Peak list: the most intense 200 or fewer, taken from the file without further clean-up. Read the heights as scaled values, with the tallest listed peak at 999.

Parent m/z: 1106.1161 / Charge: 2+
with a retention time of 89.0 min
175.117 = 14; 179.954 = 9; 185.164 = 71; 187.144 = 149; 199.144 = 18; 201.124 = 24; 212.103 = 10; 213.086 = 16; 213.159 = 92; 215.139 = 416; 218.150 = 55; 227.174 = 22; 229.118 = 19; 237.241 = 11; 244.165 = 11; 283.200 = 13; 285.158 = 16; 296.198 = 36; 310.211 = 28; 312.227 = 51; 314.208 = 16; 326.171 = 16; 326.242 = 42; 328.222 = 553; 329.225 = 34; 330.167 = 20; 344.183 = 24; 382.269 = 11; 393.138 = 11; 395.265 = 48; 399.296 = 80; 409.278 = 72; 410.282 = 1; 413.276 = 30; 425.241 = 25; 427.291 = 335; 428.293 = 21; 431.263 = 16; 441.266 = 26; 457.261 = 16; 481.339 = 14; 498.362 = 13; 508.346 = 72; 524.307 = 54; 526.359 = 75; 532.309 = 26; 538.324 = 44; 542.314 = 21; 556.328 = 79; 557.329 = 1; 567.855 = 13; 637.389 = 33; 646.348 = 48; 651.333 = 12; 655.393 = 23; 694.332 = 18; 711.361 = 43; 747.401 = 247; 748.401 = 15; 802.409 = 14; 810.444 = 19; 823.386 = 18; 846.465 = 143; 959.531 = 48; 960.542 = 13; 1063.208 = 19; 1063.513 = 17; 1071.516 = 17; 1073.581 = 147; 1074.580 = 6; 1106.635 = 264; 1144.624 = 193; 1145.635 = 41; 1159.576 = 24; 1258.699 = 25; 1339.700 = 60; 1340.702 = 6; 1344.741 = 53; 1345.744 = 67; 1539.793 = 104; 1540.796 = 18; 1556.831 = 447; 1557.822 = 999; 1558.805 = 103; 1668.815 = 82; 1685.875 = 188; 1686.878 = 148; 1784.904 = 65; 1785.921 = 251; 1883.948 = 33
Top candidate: TILVVEPDSLANLVTNTNVAK [firm, 99%]
Formula: C97H167N25O33; Monoisotopic mass: 2210.2158 Da; Precursor mass error: +0.8 ppm; Share of listed intensity explained: 65%; Cleavages seen: 15 of 20; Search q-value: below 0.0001; Protein: Glucanase (SMACR_05052, A0A8S8ZRJ7); Taxon: Sordaria macrospora; Residues the ladder does not order: T1-I2, P7-D8, S9-L10, N18-V19, A20-K21
Matched peaks:
internal LV-28 185.16
a2 187.14
internal VV 199.14
y2-17 201.12
internal PD 213.09
internal LV 213.16
b2 215.14
y2 218.15
internal IL 227.17
internal VE 229.12
internal NVA 285.16
internal LVT-18 296.20
b3-18 310.21
internal LVV 312.23
internal LVT 314.21
internal VEP 326.17
internal ILV 326.24
b3 328.22
b3+i 329.23
a4 399.30
b4-18 409.28
b4-18+i 410.28
internal VVEP 425.24
b4 427.29
b4+i 428.29
y4 431.26
a5 498.36
b5-18 508.35
b5 526.36
y5 532.31
b6-18 637.39
y6 646.35
b6 655.39
y7 747.40
y7+i 748.40
y8 846.47
y9 959.53
y9+i 960.54
y10 1073.58
y10+i 1074.58
y11 1144.62
y11+i 1145.64
y13 1344.74
y13+i 1345.74
y15-17 1539.79
y15-17+i 1540.80
y15 1556.83
y16-17 1668.82
y16 1685.88
y16+i 1686.88
y17 1784.90

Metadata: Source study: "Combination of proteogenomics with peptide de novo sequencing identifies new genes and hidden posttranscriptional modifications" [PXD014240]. The material is from Sordaria macrospora. Conditions of this sample: strain: R19027 (wild type); genotype: wild type; genome: PRJNA391581; material: mycelium; time: 7 days; medium: BMM liquid medium; method: trypsin digestion, pH 8. Protease used: trypsin.